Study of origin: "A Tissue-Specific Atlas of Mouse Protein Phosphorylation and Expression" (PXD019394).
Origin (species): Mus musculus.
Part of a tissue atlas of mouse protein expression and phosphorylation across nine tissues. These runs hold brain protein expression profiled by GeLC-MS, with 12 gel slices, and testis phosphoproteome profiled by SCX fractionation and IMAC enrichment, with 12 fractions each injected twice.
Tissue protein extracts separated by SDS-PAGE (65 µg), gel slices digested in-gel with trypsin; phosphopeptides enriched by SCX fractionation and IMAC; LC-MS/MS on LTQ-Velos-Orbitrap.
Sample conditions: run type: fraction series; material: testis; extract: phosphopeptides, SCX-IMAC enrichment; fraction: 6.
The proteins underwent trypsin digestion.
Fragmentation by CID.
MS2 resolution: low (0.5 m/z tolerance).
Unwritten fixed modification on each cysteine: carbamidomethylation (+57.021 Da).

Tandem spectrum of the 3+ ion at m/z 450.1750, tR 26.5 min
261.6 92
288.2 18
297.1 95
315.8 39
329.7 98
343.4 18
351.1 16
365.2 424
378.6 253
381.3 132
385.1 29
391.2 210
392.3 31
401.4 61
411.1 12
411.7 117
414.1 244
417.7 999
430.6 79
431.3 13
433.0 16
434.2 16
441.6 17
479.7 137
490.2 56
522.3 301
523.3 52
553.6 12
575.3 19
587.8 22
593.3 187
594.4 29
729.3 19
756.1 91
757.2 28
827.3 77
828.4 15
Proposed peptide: RS(+79.97)PS(+79.97)PAAMSER
Est. probability: 0.99
Competing matches: none in contention
Modified residues: phosphorylation on S2 and phosphorylation on S4; Molecular formula: C47H83N17O23P2S; Theoretical neutral mass: 1347.5044 Da; Protein's organism: Mus musculus
Annotated peaks:
prec-H3PO4+++ 417.7
b7-H3PO4++ 365.2
y4 522.3
b6++ 378.6
b7++ 414.1
y3 391.2
y5 593.3
b8++ 479.7
y7++ 381.3
b6-H3PO4++ 329.7
y5++ 297.1
y4++ 261.6
b6 756.1
b8-H3PO4++ 430.6
b7 827.3
b4-H3PO4 490.2
y3 13C 392.3
y5 13C 594.4
b6 13C 757.2
b7-H3PO4 729.3
b7 13C 828.4